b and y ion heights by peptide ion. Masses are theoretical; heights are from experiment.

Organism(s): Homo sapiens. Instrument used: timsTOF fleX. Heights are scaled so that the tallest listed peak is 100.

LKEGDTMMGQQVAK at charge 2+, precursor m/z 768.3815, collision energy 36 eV
775.365, 60 <b7>
906.406, 60 <b8>
993.486, 58 <y9>
1091.486, 100 <b10>
1165.534, 67 <y11>
1294.577, 51 <y12>

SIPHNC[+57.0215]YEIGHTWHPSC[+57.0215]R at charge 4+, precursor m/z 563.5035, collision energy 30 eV
549.278, 100 <b5>
705.317, 24 <b12^2>
709.309, 26 <b6>
798.357, 20 <b13^2>
842.373, 20 <y6>
851.864, 86 <y13^2>
908.886, 78 <y14^2>
915.412, 90 <b15^2>
943.420, 28 <y7>
977.415, 42 <y15^2>
1001.415, 48 <b8>
1080.479, 44 <y8>
1114.499, 22 <b9>
1137.501, 90 <y9>

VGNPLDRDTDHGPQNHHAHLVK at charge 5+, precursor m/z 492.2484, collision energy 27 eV
687.823, 64 <b13^2>
841.479, 49 <y7>
853.411, 12 <y15^2>
931.462, 100 <y16^2>
955.522, 70 <y8>
988.975, 56 <y17^2>

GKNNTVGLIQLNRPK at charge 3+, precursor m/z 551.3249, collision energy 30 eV
515.257, 63 <b5>
569.833, 47 <b11^2>
868.536, 100 <y7>
897.515, 16 <b9>
981.620, 67 <y8>
1025.574, 62 <b10>
1038.642, 59 <y9>

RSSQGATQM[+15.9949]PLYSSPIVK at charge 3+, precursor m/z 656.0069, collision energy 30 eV
688.337, 28 <b7>
906.529, 8 <y8>
910.454, 32 <b17^2>
963.431, 62 <b9>
1003.582, 100 <y9>
1150.618, 29 <y10>
1173.568, 34 <b11>

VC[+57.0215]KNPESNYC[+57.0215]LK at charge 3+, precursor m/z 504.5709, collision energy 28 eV
260.106, 57 <b2>
465.211, 15 <b8^2>
626.758, 55 <b10^2>
683.300, 73 <b11^2>
728.340, 46 <b6>
784.366, 35 <y6>
913.408, 98 <y7>
929.415, 23 <b8>
1010.461, 68 <y8>
1124.504, 100 <y9>

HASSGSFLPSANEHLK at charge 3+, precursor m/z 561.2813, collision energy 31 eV
440.189, 32 <b5>
486.233, 40 <b10^2>
527.221, 100 <b6>
737.370, 13 <y14^2>
787.373, 47 <b8>
798.410, 53 <y7>
895.463, 88 <y8>
1008.547, 68 <y9>